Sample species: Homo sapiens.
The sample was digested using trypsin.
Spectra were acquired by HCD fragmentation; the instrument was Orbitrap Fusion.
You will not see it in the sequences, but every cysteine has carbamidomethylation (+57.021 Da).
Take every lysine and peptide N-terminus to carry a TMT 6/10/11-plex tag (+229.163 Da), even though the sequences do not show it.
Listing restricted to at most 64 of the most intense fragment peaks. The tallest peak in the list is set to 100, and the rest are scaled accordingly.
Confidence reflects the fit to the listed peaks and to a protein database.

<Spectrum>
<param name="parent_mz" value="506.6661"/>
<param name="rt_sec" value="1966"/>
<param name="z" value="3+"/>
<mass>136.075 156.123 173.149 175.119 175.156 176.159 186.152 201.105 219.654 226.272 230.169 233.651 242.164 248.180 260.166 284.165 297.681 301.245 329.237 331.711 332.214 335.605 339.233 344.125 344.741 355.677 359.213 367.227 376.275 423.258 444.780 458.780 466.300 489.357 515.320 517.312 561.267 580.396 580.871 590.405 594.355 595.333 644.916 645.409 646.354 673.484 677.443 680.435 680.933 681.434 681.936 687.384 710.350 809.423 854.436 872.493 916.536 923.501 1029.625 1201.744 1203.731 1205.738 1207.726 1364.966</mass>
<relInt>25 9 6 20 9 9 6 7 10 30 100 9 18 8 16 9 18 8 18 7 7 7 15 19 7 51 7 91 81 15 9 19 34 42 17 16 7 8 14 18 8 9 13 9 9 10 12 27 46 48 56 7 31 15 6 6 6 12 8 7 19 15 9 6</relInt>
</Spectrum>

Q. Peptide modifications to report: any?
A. Negative.

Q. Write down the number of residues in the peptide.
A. Peptide length = 7 residues.

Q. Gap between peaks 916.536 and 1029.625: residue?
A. The interval measures 113.089 and matches leucine or isoleucine (L/I), residue mass 113.084.

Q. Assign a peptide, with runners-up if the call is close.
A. EKEAILK - fairly confident

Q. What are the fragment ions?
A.
230.169  intact tag
359.213  b1
376.275  y1
423.258  b3++
458.780  b4++
489.357  y2
515.320  b5++
580.396  y6++
673.484  y4
916.536  b4
1029.625  b5

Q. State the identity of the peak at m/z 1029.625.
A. m/z 1029.625 is due to b5, that is, the first 5 residues (EKEAI), charge 1+.

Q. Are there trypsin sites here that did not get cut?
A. 1 skipped, after K2.